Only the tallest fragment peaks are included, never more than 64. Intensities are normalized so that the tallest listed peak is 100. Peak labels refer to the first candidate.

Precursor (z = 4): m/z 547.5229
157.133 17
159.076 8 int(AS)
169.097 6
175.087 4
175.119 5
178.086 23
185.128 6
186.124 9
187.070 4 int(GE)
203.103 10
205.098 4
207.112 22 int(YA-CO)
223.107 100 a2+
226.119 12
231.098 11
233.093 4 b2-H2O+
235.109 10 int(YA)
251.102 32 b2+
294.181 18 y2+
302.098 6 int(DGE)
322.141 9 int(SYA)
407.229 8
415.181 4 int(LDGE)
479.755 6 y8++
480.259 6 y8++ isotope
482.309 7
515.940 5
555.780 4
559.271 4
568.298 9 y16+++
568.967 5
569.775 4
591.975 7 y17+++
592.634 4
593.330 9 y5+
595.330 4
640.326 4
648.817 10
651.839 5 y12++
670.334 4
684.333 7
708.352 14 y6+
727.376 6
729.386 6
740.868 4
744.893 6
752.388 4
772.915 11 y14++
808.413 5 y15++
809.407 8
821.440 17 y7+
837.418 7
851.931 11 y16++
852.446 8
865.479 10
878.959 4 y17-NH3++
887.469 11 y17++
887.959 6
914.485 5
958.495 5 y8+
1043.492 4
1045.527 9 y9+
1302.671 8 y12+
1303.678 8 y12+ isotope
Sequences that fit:
1. YSYASAGK(cam)GSISHLDGELFK (prob. 0.70)
2. other (prob. 0.30)
Measured neutral mass: 2186.062 Da

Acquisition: The sample originates from Cupriavidus metallidurans CH34. Experimental condition: medium: Tris-buffered mineral salt medium with sodium gluconate. Protease for the digest: trypsin. MS/MS on Orbitrap Exploris 480, fragmentation by HCD.